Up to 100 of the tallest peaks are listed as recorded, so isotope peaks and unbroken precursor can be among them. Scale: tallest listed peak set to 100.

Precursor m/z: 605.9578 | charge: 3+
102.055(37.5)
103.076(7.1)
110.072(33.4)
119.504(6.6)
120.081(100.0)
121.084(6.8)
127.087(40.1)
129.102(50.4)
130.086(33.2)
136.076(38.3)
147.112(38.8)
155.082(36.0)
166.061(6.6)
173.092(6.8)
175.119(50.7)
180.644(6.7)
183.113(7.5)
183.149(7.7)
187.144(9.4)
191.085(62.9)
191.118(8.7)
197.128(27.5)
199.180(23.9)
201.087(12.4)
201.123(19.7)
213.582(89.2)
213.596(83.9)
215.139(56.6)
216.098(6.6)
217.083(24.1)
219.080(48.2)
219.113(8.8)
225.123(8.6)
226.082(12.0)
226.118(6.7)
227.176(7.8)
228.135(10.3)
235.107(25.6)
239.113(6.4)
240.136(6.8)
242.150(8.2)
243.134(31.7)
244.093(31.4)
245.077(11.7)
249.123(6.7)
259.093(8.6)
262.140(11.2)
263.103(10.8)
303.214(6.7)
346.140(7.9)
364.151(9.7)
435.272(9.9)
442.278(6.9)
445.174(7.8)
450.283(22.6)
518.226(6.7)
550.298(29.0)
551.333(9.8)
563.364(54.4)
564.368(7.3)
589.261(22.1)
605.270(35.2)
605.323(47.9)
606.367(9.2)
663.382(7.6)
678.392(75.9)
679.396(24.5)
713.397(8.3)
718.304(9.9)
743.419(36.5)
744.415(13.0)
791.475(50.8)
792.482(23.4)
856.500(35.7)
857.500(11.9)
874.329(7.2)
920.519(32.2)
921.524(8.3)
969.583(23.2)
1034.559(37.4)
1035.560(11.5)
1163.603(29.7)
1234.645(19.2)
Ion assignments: {"147.112": "y1", "303.214": "y2", "450.283": "y3", "563.364": "y4", "678.392": "y5", "791.475": "y6", "920.519": "y7", "1034.559": "y8", "1163.603": "y9", "1234.645": "y10", "219.080": "b2", "129.102": "y1-18", "130.086": "y1-17", "155.082": "b2-64", "518.226": "b5-64", "589.261": "b6-64", "718.304": "b7-64", "191.085": "a2", "346.140": "int(TDF-18)", "364.151": "int(TDF)", "102.055": "immonium E", "120.081": "immonium F", "121.084": "immonium F 13C", "564.368": "y4 13C", "679.396": "y5 13C", "792.482": "y6 13C", "921.524": "y7 13C", "1035.560": "y8 13C"}
Candidate peptides:
1. M(ox)ATDFAENELDLFRK | 0.99
Mods: oxidation on M1
Formula: C79H122N20O27S
Calculated mass: 1814.8509 Da
Error: +0.4 ppm
Share of listed intensity explained: 45%
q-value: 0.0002
Organism: Homo sapiens
Residues whose order the peaks leave open: M1-A2, T3-F5

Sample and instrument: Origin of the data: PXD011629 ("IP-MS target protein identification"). Conditions of this sample: material: SDS-PAGE gel band of immunoprecipitate; treatment: immunoprecipitation with monoclonal antibody; extract: antibody pull-down, in-gel digest. Proteolytic enzyme: trypsin. Fragmentation was done with HCD.